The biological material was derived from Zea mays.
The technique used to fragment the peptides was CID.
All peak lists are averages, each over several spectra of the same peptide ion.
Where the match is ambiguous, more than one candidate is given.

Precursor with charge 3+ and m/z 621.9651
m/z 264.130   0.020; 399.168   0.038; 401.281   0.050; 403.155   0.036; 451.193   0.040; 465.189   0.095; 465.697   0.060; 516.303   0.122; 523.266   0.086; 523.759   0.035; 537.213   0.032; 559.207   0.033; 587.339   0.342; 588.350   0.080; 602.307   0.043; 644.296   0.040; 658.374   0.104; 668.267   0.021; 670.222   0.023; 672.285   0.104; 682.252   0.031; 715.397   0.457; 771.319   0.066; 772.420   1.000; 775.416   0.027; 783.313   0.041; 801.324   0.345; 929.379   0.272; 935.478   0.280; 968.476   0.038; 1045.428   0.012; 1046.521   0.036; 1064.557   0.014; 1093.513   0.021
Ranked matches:
* FNHC(cam)LEQYGGAADLLR - 0.99
PTMs: carbamidomethylation on C4
Chemical formula: C81H122N24O25S
Calculated mass: 1862.8734 Da
Backbone bonds with an ion: 11 of 15
Order taken from the database: F1-H3, L14-R16
Ion assignments: y(3) +LLR (401.281), y(4) +D (516.303), y(5) +A (587.339), y(6) +A (658.374), y(7) +G (715.397), y(8) +G (772.420), y(9) +Y (935.478), b(3) +FNH (399.168), b(4) +C(cam) (559.207), b(5) +L (672.285), b(6) +E (801.324), b(7) +Q (929.379), b(7)(2+) (465.189), y(10)-17 (1046.521), y(10)-18(2+) (523.266), y(10)-17(2+) (523.759), b(6)-18 (783.313), a(5) (644.296), internal C(cam)LE (403.155), b(7)(2+) 13C (465.697), y(5) 13C (588.350)